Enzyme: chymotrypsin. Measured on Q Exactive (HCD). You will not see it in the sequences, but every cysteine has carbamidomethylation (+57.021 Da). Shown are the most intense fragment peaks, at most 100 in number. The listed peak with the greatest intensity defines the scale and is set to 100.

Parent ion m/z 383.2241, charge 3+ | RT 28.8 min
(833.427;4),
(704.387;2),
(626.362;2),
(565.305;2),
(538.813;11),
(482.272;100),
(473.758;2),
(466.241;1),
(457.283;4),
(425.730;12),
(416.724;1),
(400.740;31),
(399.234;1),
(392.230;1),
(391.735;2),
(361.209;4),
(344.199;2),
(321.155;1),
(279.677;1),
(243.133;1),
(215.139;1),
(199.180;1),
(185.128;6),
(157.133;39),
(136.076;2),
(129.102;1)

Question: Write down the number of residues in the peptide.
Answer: It has 9 residues.

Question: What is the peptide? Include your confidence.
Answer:
  AIIERVQRY, very strong, 99%

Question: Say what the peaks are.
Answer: 482.272 y7++; 157.133 a2+; 425.730 y6++; 538.813 y8++; 185.128 b2+; 361.209 y5++; 833.427 y6-NH3+; 565.305 y4+; 473.758 y7-NH3++; 704.387 y5-NH3+; 136.076 immonium Y; 215.139 internal IE-CO; 321.155 y2-NH3+; 466.241 y3+; 416.724 y6-H2O++; 399.234 internal IER; 243.133 internal IE

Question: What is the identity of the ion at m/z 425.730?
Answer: Ion y6++ is the peak at m/z 425.730: the last 6 residues (ERVQRY), charge 2+.

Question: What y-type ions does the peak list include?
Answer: y3, y4, y5, y6, y7 and y8.